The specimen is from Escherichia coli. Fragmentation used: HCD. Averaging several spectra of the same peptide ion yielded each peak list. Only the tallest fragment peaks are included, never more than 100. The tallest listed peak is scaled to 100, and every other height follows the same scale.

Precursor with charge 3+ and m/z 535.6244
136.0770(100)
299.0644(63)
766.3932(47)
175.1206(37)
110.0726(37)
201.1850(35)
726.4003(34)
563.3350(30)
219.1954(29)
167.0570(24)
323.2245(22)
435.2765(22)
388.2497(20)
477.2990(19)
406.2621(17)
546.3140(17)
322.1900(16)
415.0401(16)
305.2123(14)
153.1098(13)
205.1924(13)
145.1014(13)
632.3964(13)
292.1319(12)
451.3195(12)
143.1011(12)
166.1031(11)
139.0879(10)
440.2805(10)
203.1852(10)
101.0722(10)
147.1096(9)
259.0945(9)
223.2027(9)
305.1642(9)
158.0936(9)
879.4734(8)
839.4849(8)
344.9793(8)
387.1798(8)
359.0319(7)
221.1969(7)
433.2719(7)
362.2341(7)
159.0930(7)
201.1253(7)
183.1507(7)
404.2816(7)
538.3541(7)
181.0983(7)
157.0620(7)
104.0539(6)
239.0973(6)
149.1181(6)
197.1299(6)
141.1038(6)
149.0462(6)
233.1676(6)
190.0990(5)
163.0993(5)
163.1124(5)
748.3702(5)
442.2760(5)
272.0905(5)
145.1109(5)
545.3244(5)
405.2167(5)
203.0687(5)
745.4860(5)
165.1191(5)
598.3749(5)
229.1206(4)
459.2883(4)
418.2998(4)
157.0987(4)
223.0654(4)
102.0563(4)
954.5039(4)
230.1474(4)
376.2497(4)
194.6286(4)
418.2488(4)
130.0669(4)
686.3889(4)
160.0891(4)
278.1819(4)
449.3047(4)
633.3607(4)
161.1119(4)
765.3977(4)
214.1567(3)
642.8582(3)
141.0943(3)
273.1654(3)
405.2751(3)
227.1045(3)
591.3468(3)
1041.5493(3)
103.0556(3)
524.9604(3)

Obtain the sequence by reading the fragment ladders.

For the precursor at m/z 535.6244 in charge state 3+, the neutral mass is 1603.851 Da.

Start at 19.018 (water plus a proton) and follow the y series from the C-terminus:
y1 175.1206: +156.1028 = R
y2 322.1900: +147.0694 = F
y3 435.2765: +113.0865 = L/I
y4 563.3350: +128.0585 = Q
y5 726.4003: +163.0653 = Y
y6 839.4849: +113.0846 = L/I
y7 954.5039: +115.0190 = D
y8 1041.5493: +87.0454 = S
From the end of the y ladder to the whole peptide (MH+): 563.31 = a gap, perhaps C + R, or M + Q, after taking off the terminal +304.21

Series: b; read from: N-terminus; start: a proton (1.007):
b1 406.2621: +405.2548 = T with the terminal +304.21
b2 477.2990: +71.0369 = A
b(n) 766.3932: +289.0942 = a gap, perhaps C + W
b(n) 879.4734: +113.0802 = L/I

b 477.2990 plus y 1041.5493 differs from the neutral mass plus two protons by 87.02 = S

With a calculated mass of 1603.851 Da, [iTRAQ8plex]-TASSDLYQLFR is the matched peptide. The mass differences alone cannot distinguish L from I.

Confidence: confident
Explained peaks:
Imm-Q	101.0722
Imm-Y	136.0770
y1-NH3	158.0936
y1	175.1206
y2-NH3	305.1642
whole tag	305.2123
y2	322.1900
internal LYQ	405.2167
b1	406.2621
y3-NH3	418.2488
y3	435.2765
a2	449.3047
b2-H2O	459.2883
b2	477.2990
y4-H2O	545.3244
b3-H2O	546.3140
y4	563.3350
b4-H2O	633.3607
y5	726.4003
b5	766.3932
y6	839.4849
b6	879.4734
y7	954.5039
y8	1041.5493